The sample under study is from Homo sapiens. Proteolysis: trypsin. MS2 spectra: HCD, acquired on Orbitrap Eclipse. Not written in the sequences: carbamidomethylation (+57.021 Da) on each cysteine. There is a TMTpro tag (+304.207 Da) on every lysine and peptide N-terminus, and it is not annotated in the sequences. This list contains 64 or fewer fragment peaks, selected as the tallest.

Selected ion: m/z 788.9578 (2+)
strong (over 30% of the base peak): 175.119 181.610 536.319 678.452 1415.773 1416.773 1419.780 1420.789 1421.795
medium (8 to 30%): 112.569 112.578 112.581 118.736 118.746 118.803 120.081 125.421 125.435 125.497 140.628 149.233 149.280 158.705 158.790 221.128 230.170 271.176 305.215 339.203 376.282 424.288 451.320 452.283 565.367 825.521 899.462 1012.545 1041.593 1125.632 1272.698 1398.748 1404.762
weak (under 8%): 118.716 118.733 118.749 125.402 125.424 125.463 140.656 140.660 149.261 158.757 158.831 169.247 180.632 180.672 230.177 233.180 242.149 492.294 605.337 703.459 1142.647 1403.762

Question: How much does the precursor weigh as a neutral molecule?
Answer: Applying (m/z − 1.00728) × 2 yields 1575.901 Da.

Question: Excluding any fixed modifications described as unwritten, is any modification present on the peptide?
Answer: No reportable modification.

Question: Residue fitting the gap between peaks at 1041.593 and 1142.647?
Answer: A residue mass of 101.048, that of threonine (T), matches the observed gap of 101.054.

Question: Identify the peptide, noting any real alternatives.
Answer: FLLFTDTFLR, 0.99

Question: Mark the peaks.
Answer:
Imm-F	120.081
y1	175.119
y2-NH3	271.176
whole tag	305.215
a1	424.288
b1	452.283
y4	536.319
b2	565.367
b3	678.452
b4	825.521
y7	899.462
y8	1012.545
b6	1041.593
y9	1125.632
b7	1142.647

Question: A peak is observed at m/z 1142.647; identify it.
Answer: You are looking at b7 at m/z 1142.647, which corresponds to the first 7 residues (FLLFTDT), charge 1+.

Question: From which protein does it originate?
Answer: Endoribonuclease Dicer (DICER1, Q9UPY3), residues 344 to 353.

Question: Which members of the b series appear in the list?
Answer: b1, b2, b3, b4, b6 and b7.